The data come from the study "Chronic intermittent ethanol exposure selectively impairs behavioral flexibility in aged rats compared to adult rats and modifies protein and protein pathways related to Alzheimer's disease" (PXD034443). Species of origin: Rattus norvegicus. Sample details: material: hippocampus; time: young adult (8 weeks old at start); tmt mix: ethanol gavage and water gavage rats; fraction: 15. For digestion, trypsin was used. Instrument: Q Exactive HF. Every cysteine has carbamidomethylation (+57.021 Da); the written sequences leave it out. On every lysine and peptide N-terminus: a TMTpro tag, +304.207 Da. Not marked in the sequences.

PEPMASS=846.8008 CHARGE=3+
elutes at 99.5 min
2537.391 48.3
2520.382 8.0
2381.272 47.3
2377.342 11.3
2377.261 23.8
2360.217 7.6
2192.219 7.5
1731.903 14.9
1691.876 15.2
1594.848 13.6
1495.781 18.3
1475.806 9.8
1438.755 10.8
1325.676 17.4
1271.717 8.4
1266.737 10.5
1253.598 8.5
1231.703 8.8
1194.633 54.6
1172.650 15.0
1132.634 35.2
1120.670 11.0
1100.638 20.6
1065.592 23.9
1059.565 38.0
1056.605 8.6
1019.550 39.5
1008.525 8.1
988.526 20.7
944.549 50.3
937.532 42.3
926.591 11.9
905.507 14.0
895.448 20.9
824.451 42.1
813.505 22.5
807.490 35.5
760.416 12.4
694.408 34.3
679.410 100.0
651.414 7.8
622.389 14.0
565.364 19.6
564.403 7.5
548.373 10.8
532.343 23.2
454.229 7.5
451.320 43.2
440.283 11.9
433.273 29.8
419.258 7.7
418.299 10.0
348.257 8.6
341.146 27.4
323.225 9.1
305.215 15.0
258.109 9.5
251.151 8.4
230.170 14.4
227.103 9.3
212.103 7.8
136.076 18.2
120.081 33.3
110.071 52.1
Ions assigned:
| m/z | ion |
|---|---|
| 110.07 | imm H |
| 120.08 | imm F |
| 305.22 | whole tag |
| 451.32 | y1 |
| 565.36 | y2 |
| 622.39 | b3 |
| 694.41 | y3 |
| 807.49 | y4 |
| 824.45 | b5 |
| 937.53 | b6 |
| 944.55 | y5 |
| 1065.59 | b7 |
| 1100.64 | y7 |
| 1194.63 | b8 |
| 1325.68 | b9 |
| 1438.76 | b10 |
| 1495.78 | b11 |
| 1594.85 | b12 |
| 1731.90 | b13 |
Rank 1: GFLSDLQEMLGVHLENK [0.99]
Modified residues: only the fixed ones; Chemical formula: C101[13C]14H186N24[15N]4O33S; Calculated monoisotopic mass: 2537.3809 Da; Precursor mass error: -0.1 ppm; Share of listed intensity explained: 41%; Protein: NIF3-like protein 1 (Nif3l1, Q4V7D6); Residues: 344-360; Species: Rattus norvegicus; Neutral mass: 2537.381 Da